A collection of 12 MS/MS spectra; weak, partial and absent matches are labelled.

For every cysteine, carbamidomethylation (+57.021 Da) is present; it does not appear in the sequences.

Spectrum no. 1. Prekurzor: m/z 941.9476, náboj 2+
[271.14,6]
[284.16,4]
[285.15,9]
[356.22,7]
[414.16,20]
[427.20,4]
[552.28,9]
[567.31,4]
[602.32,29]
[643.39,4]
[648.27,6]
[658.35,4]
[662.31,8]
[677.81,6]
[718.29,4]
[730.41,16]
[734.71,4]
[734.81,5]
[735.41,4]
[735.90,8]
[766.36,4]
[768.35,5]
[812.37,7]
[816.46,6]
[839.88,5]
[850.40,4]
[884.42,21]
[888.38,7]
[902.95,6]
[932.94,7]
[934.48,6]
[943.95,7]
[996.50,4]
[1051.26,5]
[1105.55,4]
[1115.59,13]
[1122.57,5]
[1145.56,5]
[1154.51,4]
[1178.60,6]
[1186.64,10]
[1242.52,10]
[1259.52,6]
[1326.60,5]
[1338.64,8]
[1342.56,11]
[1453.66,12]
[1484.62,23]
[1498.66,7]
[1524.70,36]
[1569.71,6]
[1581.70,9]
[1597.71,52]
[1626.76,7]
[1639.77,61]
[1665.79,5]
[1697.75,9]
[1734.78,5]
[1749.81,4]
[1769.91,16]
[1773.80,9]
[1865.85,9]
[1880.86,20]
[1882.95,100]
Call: AATPPNPSNPADSAGNLVAP plus a sodium ion in place of a proton (+21.982 Da), site not determined (40%)
Precursor neutral mass: 1881.881 Da
Fragment matches:
| m/z | ion |
|---|---|
| 1639.77 | y(17) |
| 552.28 | b(6) |
| 850.40 | b(9) |
| 1242.52 | b(13) |
| 1484.62 | b(16) |
| 1597.71 | b(17) |
| 1524.70 | y(16)-H2O |
| 1749.81 | b(19)-H2O |
| 1569.71 | a(17) |
| 932.94 | precursor-H2O^2 |
| 285.15 | int(GNL) |

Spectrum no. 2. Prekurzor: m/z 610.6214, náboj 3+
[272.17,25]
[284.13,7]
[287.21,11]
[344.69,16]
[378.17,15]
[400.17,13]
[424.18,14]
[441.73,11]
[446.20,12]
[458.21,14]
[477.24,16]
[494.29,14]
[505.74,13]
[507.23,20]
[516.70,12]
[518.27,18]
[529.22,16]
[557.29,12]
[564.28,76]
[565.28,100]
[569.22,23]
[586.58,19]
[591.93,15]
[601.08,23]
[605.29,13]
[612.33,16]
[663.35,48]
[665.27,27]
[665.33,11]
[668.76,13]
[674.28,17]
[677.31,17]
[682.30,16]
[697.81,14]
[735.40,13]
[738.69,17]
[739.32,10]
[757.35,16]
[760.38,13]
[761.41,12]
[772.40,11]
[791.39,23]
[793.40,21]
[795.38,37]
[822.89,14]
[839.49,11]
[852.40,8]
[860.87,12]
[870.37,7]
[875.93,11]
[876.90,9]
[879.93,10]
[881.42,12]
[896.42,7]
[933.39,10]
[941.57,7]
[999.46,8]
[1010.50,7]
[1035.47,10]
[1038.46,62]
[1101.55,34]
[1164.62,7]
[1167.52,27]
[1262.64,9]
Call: ANLMHN[+0.9840]LGGEEVSVACK (65%); else AN[+0.9840]LMHNLGGEEVSVACK (25%)
The fragments leave the site open.
Precursor neutral mass: 1828.842 Da
Fragment matches (first sequence):
| m/z | ion |
|---|---|
| 378.17 | y(3) |
| 477.24 | y(4) |
| 564.28 | y(5) |
| 663.35 | y(6) |
| 1035.47 | y(10) |
| 822.89 | y(15)^2 |
| 879.93 | y(16)^2 |
| 682.30 | b(6) |
| 795.38 | b(7) |
| 852.40 | b(8) |
| 1038.46 | b(10) |
| 1167.52 | b(11) |
| 677.31 | b(13)^2 |
| 757.35 | y(14)-H2O^2 |
| 665.27 | b(6)-NH3 |
| 446.20 | b(9)-H2O^2 |

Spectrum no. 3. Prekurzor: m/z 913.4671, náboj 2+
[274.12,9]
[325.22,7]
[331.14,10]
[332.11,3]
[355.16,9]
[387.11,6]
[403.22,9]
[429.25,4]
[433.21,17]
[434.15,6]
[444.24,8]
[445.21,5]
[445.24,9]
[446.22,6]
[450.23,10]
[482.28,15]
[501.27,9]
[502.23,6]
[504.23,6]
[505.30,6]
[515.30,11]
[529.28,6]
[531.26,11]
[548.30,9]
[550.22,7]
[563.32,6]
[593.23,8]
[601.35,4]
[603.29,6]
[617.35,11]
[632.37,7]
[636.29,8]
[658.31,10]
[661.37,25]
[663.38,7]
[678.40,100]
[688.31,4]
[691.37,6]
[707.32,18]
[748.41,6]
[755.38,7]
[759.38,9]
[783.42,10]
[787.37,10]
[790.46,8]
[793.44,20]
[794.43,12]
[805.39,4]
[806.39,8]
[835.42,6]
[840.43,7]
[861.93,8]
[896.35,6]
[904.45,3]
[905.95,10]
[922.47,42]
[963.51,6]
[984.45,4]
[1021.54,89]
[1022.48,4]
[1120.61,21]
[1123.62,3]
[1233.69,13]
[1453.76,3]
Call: FDIGCLVVEDPVHGIR (99%)
Precursor mass error: +0.2 ppm
Share of listed intensity explained: 54%
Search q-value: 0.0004
Precursor neutral mass: 1824.920 Da
Cleavage: one end was not made by the enzyme
Fragment matches:
| m/z | ion |
|---|---|
| 482.28 | y(4) |
| 678.40 | y(6) |
| 793.44 | y(7) |
| 922.47 | y(8) |
| 1021.54 | y(9) |
| 1120.61 | y(10) |
| 1233.69 | y(11) |
| 617.35 | y(11)^2 |
| 433.21 | b(4) |
| 593.23 | b(5) |
| 805.39 | b(7) |
| 904.45 | b(8) |
| 661.37 | y(6)-NH3 |
| 688.31 | b(6)-H2O |
| 787.37 | b(7)-H2O |
| 274.12 | int(CL) |
| 331.14 | int(IGC) |

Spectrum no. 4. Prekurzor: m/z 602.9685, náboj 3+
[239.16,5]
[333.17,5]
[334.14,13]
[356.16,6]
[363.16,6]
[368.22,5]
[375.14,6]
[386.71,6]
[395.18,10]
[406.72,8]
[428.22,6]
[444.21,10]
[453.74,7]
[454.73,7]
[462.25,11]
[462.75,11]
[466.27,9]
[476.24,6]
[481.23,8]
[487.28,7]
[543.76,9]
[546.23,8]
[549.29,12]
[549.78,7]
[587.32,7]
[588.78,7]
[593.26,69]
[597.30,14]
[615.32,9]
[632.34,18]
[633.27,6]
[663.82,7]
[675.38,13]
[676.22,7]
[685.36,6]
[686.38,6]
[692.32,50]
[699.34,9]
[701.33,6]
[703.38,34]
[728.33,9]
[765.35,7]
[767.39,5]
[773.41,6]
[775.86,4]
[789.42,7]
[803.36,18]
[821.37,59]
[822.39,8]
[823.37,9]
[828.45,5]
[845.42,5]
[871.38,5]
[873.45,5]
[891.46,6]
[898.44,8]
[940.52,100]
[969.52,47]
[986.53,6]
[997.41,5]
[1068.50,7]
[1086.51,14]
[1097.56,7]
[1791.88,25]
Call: KLQDFAS[-18.0106]TIEVMEEGK (45%); else KLQDFAST[-18.0106]IEVMEEGK (25%)
The fragments leave the site open.
Precursor neutral mass: 1805.884 Da
Fragment matches (first sequence):
| m/z | ion |
|---|---|
| 333.17 | y(3) |
| 593.26 | y(5) |
| 692.32 | y(6) |
| 821.37 | y(7) |
| 632.34 | b(5) |
| 703.38 | b(6) |
| 386.71 | b(7)^2 |
| 873.45 | b(8) |
| 986.53 | b(9) |
| 444.21 | y(4)-H2O |
| 803.36 | y(7)-H2O |
| 1086.51 | y(10)-H2O |
| 543.76 | y(10)-H2O^2 |
| 615.32 | b(5)-NH3 |
| 685.36 | b(6)-H2O |
| 428.22 | b(8)-H2O^2 |
| 1097.56 | b(10)-H2O |
| 549.29 | b(10)-H2O^2 |
| 549.78 | b(10)-NH3^2 |
| 822.39 | b(15)-NH3^2 |
| 675.38 | a(6) |
| 597.30 | precursor-NH3^3 |
| 334.14 | int(DFA) |

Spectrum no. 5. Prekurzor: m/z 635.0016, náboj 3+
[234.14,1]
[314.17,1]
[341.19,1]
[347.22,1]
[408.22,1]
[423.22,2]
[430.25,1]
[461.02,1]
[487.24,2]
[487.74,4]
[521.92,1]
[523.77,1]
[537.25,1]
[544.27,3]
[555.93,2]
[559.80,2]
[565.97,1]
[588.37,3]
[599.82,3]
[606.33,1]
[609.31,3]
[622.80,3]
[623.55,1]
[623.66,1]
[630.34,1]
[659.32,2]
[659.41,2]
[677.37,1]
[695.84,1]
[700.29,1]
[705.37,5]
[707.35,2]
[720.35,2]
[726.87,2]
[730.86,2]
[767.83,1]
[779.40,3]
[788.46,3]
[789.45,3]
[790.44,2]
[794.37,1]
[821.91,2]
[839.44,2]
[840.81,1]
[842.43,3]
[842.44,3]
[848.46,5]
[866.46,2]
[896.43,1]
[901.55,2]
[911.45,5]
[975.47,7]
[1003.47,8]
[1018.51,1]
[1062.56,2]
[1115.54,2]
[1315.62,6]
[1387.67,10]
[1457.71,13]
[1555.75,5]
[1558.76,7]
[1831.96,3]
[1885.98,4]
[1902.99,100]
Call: AHSRPVGHCLEAAAVLSK (99%)
Precursor mass error: -3.4 ppm
Share of listed intensity explained: 58%
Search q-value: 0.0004
Precursor neutral mass: 1901.983 Da
Cleavage: one end was not made by the enzyme
Fragment matches:
| m/z | ion |
|---|---|
| 234.14 | y(2) |
| 347.22 | y(3) |
| 588.37 | y(6) |
| 659.41 | y(7) |
| 788.46 | y(8) |
| 901.55 | y(9) |
| 599.82 | y(11)^2 |
| 1831.96 | y(17) |
| 705.37 | b(7) |
| 842.44 | b(8) |
| 1115.54 | b(10) |
| 622.80 | b(11)^2 |
| 1315.62 | b(12) |
| 1457.71 | b(14) |
| 839.44 | y(16)-NH3^2 |
| 630.34 | b(6)-H2O |
| 720.35 | b(14)-H2O^2 |
| 1902.99 | precursor |
| 314.17 | int(LEA) |
| 341.19 | int(SRP) |

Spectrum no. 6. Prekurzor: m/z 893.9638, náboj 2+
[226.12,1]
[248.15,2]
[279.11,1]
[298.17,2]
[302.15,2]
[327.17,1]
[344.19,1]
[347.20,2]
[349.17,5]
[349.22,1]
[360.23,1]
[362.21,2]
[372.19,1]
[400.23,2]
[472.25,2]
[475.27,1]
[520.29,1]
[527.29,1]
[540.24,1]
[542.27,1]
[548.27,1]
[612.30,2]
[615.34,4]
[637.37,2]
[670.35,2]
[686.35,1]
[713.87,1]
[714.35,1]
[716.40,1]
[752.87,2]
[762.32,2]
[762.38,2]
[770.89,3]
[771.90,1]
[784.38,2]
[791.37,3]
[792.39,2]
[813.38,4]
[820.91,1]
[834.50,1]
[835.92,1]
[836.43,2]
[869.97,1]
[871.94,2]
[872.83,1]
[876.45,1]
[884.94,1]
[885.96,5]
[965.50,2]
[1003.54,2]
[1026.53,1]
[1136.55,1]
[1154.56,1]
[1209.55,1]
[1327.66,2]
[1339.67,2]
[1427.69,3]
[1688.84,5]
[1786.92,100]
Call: VFLTTAEVISQQVSDK with a sodium ion in place of a proton (+21.982 Da); the site is not settled (40%)
Precursor neutral mass: 1785.913 Da
Fragment matches:
| m/z | ion |
|---|---|
| 349.17 | y(3) |
| 791.37 | y(7) |
| 1003.54 | y(9) |
| 1154.56 | y(10) |
| 1427.69 | y(13) |
| 714.35 | y(13)^2 |
| 770.89 | y(14)^2 |
| 360.23 | b(3) |
| 784.38 | b(7) |
| 1339.67 | b(12) |
| 686.35 | y(6)-H2O |
| 1136.55 | y(10)-H2O |
| 762.38 | y(14)-NH3^2 |
| 835.92 | y(15)-NH3^2 |
| 615.34 | b(6)-H2O |
| 884.94 | precursor-H2O^2 |
| 836.43 | y(15)-NH3^2 iso1 |

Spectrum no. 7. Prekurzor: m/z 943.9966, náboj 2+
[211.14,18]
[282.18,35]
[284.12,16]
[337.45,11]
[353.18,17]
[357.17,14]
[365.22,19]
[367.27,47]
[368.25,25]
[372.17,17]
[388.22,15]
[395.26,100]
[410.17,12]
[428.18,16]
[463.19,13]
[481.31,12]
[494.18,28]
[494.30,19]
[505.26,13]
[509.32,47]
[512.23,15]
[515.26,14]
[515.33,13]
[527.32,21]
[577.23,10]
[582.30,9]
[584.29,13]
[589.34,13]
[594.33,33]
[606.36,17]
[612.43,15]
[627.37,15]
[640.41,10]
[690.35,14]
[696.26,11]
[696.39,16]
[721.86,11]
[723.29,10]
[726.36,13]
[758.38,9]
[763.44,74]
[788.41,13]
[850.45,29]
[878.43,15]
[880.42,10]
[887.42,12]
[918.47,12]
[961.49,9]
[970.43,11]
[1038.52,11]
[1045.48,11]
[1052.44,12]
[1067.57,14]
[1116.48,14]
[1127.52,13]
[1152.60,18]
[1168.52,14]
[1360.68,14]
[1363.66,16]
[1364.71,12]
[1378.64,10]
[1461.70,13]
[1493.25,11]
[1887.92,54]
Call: [+26.0157]-LAALNPESNTSGLDIFAK (40%)
Precursor neutral mass: 1885.979 Da
Fragment matches:
| m/z | ion |
|---|---|
| 365.22 | y(3) |
| 763.44 | y(7) |
| 1152.60 | y(11) |
| 211.14 | b(2) |
| 282.18 | b(3) |
| 395.26 | b(4) |
| 509.32 | b(5) |
| 606.36 | b(6) |
| 1360.68 | y(13)-H2O |
| 589.34 | b(6)-NH3 |
| 918.47 | b(9)-H2O |
| 367.27 | a(4) |
| 428.18 | int(NPES) |

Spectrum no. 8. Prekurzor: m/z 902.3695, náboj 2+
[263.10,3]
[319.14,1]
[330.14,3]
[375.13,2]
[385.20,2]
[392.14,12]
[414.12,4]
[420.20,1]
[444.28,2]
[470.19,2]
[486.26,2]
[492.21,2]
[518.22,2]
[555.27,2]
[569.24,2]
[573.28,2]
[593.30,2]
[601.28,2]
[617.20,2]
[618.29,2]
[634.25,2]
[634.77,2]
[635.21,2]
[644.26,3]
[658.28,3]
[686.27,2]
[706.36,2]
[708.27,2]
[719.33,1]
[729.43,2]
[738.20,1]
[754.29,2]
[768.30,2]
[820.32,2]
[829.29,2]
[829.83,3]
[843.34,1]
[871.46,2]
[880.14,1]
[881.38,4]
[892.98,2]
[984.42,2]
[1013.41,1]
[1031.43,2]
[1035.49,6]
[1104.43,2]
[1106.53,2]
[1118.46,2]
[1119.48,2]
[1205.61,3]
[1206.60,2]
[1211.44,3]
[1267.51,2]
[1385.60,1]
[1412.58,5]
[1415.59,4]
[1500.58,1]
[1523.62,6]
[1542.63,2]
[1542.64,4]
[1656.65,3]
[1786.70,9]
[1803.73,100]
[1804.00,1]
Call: none found
Precursor neutral mass: 1802.724 Da

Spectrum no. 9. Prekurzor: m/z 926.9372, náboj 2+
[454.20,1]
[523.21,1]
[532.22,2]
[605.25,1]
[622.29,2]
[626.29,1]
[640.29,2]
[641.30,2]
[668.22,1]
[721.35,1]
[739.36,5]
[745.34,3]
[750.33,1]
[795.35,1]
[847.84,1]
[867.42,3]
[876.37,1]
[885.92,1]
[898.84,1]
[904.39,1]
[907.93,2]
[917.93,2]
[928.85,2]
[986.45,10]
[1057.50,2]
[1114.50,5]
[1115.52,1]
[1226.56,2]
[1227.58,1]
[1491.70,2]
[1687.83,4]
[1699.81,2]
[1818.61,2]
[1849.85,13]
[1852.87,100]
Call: GPP[+15.9949]GESVVGAP[+15.9949]GAP[+15.9949]GTP[+15.9949]GER (35%)
Precursor neutral mass: 1851.860 Da
Fragment matches:
| m/z | ion |
|---|---|
| 745.34 | y(7) |
| 986.45 | y(10) |
| 1057.50 | y(11) |
| 1114.50 | y(12) |
| 454.20 | b(5) |
| 640.29 | b(7) |
| 739.36 | b(8) |
| 867.42 | b(10) |
| 523.21 | b(6)-H2O |
| 622.29 | b(7)-H2O |
| 721.35 | b(8)-H2O |
| 917.93 | precursor-H2O^2 |
| 1852.87 | precursor |

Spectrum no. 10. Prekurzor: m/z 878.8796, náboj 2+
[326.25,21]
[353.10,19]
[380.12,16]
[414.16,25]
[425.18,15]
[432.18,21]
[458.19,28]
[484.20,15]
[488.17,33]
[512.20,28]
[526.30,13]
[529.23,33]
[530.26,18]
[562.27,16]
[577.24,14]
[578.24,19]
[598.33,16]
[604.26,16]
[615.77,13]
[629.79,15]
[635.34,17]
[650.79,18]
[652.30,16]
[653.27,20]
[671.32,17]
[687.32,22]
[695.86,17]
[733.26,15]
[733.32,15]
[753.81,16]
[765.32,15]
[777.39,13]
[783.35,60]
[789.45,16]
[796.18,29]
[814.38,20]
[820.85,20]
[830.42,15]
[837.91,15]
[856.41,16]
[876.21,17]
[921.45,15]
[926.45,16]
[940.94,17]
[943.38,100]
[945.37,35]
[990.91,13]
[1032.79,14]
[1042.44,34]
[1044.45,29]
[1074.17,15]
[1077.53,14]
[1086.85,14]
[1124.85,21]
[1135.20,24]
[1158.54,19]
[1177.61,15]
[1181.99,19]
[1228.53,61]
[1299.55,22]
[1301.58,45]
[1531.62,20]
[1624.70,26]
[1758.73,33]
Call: NIN[+0.9840]DAWVCTNDMFR (45%); else N[+0.9840]INDAWVCTNDMFR (30%)
The fragments leave the site open.
Precursor neutral mass: 1755.745 Da
Fragment matches (first sequence):
| m/z | ion |
|---|---|
| 783.35 | y(6) |
| 943.38 | y(7) |
| 1042.44 | y(8) |
| 1228.53 | y(9) |
| 1299.55 | y(10) |
| 765.32 | y(12)^2 |
| 458.19 | b(4) |
| 529.23 | b(5) |
| 814.38 | b(7) |
| 1624.70 | y(13)-H2O |
| 512.20 | b(5)-NH3 |

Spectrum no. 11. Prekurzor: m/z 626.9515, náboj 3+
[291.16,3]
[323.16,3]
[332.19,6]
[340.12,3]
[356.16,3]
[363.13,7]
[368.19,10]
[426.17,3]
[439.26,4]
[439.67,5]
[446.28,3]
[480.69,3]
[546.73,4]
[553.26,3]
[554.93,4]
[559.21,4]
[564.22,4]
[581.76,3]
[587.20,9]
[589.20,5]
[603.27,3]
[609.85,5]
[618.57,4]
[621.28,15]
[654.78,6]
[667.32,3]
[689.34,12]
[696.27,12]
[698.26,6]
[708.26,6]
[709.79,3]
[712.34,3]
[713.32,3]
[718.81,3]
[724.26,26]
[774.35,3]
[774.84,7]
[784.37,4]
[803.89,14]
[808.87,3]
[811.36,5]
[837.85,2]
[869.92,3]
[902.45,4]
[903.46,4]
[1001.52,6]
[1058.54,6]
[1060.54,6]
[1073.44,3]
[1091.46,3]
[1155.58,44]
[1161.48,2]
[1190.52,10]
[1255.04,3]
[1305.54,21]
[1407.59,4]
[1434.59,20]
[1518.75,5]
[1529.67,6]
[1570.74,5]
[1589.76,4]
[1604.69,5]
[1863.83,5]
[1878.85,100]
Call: not identified
Precursor neutral mass: 1877.833 Da

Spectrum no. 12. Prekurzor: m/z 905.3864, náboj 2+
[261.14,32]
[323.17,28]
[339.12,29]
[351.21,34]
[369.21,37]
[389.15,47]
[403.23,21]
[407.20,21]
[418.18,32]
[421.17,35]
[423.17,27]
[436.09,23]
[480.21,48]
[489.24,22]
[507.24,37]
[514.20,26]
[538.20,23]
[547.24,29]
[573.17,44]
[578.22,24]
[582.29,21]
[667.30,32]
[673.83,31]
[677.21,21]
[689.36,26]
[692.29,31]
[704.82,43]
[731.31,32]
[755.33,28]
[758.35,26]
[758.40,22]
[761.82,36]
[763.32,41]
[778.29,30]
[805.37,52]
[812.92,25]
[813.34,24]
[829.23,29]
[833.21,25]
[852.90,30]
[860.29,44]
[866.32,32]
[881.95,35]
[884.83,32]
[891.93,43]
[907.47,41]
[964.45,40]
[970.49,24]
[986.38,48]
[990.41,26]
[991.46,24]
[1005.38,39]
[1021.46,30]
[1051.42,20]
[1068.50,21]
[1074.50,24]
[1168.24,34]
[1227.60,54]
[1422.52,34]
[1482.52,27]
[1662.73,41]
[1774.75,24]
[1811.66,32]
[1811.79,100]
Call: TCRCPDNTLGVDCIE (75%)
Precursor neutral mass: 1808.758 Da
Fragment matches:
| m/z | ion |
|---|---|
| 261.14 | y(2) |
| 421.17 | y(3) |
| 692.29 | y(6) |
| 805.37 | y(7) |
| 418.18 | b(3) |
| 578.22 | b(4) |
| 1005.38 | b(8) |
| 1662.73 | b(14) |

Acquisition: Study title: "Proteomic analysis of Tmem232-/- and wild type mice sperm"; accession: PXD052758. The biological material was derived from Mus musculus. The peptides come from proteins digested with trypsin. Measured on timsTOF Pro. Note that fragments of known charge are reported as if singly charged.